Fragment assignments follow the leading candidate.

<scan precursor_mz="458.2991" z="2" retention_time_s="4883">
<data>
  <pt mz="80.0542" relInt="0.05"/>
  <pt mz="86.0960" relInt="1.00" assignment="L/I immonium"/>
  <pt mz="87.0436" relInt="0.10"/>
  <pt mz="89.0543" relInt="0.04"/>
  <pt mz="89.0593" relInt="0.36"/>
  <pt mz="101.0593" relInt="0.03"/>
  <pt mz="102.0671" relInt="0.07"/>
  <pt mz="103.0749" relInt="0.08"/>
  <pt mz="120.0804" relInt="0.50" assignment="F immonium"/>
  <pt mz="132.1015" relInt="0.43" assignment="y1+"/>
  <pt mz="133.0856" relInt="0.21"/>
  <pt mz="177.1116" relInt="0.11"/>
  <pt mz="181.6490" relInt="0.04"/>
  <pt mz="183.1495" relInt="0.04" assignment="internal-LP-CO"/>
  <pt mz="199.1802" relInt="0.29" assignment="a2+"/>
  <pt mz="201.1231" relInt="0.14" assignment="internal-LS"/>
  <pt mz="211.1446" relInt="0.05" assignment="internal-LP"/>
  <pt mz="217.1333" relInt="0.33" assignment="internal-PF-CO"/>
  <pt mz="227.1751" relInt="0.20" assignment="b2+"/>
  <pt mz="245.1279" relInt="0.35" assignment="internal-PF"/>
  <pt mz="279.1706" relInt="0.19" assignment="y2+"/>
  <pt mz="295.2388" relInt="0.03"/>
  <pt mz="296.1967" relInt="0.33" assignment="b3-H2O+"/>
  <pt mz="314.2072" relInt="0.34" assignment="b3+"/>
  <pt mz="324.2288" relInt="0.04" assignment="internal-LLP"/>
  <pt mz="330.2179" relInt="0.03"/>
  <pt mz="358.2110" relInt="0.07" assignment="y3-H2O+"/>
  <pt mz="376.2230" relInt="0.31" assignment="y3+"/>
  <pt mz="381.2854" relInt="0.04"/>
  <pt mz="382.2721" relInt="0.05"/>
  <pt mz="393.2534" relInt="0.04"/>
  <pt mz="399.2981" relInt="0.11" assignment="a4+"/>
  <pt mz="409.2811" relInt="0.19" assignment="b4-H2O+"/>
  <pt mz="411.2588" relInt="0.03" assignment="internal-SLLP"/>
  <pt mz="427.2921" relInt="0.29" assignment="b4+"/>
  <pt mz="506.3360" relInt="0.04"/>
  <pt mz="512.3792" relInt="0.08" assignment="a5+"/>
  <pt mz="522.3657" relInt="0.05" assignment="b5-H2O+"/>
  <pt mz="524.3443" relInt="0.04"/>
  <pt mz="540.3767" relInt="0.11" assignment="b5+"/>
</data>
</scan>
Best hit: ILSLLPFL
Assignment confidence: 0.99
Modifications: none | Chemical formula: C47H78N8O10 | Share of listed intensity explained: 80% | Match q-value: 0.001 | Organism: Arabidopsis thaliana | Termini: one end was not made by the enzyme | Residues the ladder does not order: none

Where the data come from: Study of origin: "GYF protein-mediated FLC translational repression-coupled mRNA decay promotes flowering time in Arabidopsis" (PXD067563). Organism: Arabidopsis thaliana. The sample: material: seedlings; time: 1 week old; genotype: wild type; treatment: GFP-Trap pull-down; extract: GFP-Trap immunoprecipitate, on-bead digest. Digestion protease: trypsin. Measured on Orbitrap Eclipse (HCD).